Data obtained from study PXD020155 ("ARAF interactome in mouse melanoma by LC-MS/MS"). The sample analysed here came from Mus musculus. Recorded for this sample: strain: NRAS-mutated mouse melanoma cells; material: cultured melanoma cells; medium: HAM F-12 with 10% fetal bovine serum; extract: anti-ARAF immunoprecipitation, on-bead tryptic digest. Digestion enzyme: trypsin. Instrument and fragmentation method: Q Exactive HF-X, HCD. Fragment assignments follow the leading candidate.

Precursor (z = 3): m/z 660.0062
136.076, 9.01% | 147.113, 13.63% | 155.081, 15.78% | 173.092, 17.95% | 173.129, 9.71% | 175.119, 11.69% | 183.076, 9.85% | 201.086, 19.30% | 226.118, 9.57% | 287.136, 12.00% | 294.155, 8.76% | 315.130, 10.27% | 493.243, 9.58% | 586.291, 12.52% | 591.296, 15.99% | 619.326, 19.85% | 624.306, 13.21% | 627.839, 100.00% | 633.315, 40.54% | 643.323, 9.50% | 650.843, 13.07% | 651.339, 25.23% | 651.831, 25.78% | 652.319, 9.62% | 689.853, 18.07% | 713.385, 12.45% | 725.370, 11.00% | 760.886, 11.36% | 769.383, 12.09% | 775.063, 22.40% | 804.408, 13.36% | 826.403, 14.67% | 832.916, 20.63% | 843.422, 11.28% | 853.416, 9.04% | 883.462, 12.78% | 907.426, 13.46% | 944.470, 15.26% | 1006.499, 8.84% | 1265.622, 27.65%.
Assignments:
y1 +K: 147.113
y5: 586.291
y9: 944.470
y12 +PSH: 1265.622
y12(2+): 633.315
y13(2+) +L: 689.853
y14(2+) +A: 725.370
y15(2+) +A: 760.886
y17(2+) +GS: 832.916
b2 +EA: 201.086
b8: 713.385
b17(2+): 804.408
y12-H2O(2+): 624.306
b2-H2O: 183.076
a2: 173.092
int GSAA: 287.136
Suggested sequence: EALGSAALPSHSSAISQHSK (0.99)
Monoisotopic mass: 1976.9916 Da; Precursor error: +2.6 ppm; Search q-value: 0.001; Measured neutral mass: 1976.997 Da; Order taken from the database: E1-A2, G4-S5, P9-H11, S12-I15, S16-Q17, H18-S19